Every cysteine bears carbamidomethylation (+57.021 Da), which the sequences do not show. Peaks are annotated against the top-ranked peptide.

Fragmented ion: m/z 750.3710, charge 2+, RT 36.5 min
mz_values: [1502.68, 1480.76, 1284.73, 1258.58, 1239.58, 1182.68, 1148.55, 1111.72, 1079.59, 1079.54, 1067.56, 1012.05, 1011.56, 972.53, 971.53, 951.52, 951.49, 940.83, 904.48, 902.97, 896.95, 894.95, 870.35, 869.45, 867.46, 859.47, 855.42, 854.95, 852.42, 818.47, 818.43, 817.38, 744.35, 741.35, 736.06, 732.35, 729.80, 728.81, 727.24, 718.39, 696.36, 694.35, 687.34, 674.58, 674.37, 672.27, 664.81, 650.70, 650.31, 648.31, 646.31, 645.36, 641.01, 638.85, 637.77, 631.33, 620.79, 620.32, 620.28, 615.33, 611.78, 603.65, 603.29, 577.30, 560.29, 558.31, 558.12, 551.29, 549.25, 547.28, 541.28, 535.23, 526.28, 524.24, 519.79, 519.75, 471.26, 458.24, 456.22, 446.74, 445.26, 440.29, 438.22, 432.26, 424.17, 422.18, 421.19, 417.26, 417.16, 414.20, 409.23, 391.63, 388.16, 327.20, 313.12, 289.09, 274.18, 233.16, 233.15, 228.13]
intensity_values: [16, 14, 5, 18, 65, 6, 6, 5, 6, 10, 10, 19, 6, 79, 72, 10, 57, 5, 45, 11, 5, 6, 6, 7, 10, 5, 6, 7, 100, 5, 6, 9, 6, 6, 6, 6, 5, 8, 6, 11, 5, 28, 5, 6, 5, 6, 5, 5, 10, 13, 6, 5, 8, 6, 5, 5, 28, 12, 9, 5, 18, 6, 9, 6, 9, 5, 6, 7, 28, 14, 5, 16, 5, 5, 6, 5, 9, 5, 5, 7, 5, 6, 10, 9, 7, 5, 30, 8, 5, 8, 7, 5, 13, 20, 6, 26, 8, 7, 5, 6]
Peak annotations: 274.18 is y2 | 432.26 is y4 | 547.28 is y5 | 694.35 is y6 | 852.42 is y8 | 951.49 is y9 | 1079.54 is y10 | 1239.58 is y11 | 421.19 is b3 | 549.25 is b4 | 648.31 is b5 | 611.78 is y11-17(2+) | 388.16 is internal CQV
Candidate: LFCQVTGFDGTVR, probability 99%
PTMs: only the fixed ones
Formula: C66H102N18O20S
Theoretical neutral mass: 1498.7238 Da
Matched intensity: 32%
Bonds covered: 8 of 12

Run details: The specimen is from Caulobacter vibrioides NA1000. Sample conditions: strain: NA1000; material: whole cells. Digestion of the proteins employed trypsin. Recorded on timsTOF Pro.